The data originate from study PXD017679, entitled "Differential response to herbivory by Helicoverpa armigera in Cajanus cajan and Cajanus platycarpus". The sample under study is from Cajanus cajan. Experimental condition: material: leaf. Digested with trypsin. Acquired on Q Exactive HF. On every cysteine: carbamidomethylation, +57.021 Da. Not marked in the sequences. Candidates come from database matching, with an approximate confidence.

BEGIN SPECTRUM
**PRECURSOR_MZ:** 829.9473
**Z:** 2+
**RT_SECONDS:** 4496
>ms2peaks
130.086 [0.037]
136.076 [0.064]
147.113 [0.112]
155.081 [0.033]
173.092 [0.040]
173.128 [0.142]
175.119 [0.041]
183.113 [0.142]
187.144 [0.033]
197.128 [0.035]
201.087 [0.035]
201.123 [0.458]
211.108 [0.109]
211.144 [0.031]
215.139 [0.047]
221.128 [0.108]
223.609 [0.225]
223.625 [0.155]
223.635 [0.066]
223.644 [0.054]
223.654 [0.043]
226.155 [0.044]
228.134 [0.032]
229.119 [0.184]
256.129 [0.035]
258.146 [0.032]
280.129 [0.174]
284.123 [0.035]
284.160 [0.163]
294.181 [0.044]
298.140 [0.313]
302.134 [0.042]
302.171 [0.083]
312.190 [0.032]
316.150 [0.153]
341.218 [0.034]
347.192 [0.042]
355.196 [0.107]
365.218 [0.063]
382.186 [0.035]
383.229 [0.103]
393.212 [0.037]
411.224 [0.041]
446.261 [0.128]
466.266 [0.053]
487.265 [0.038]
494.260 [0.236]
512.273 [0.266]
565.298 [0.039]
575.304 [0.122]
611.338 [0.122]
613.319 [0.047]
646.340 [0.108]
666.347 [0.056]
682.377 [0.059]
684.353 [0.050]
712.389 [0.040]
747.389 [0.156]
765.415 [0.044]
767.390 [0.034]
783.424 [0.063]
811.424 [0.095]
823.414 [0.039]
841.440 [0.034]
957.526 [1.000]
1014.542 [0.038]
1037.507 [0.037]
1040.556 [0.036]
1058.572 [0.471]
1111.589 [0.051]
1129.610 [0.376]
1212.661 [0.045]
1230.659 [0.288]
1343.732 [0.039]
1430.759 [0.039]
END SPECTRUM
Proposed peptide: EVSLTATPLTAEVAEK
Confidence: 99%
Other possibilities: -
PTMs: none; Calculated mass: 1657.8774 Da; Error: +1.6 ppm; Share of listed intensity explained: 67%; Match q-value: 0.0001; Protein: 3-hydroxybutyryl-CoA dehydratase (KK1_004160, A0A151SSY3); Position in protein: 161-176; Residues whose order the peaks leave open: E1-V2, P8-L9, A14-E15
Peak annotations:
- 147.113: y(1)
- 347.192: y(3)
- 446.261: y(4)
- 575.304: y(5)
- 646.340: y(6)
- 747.389: y(7)
- 957.526: y(9)
- 1058.572: y(10)
- 1129.610: y(11)
- 1230.659: y(12)
- 1343.732: y(13)
- 229.119: b(2)
- 316.150: b(3)
- 130.086: y(1)-NH3
- 258.146: y(2)-H2O
- 1040.556: y(10)-H2O
- 1111.589: y(11)-H2O
- 211.108: b(2)-H2O
- 298.140: b(3)-H2O
- 411.224: b(4)-H2O
- 512.273: b(5)-H2O
- 684.353: b(7)-H2O
- 201.123: a(2)
- 155.081: int. TA-H2O
- 173.092: int. TA
- 187.144: int. LT-CO
- 197.128: int. LT-H2O
- 201.087: int. AE
- 211.144: int. PL
- 215.139: int. LT
- 284.123: int. TAE-H2O
- 284.160: int. SLT-H2O
- 294.181: int. TPL-H2O
- 302.134: int. TAE
- 302.171: int. SLT
- 312.190: int. TPL
- 383.229: int. ATPL
- 611.338: int. PLTAEV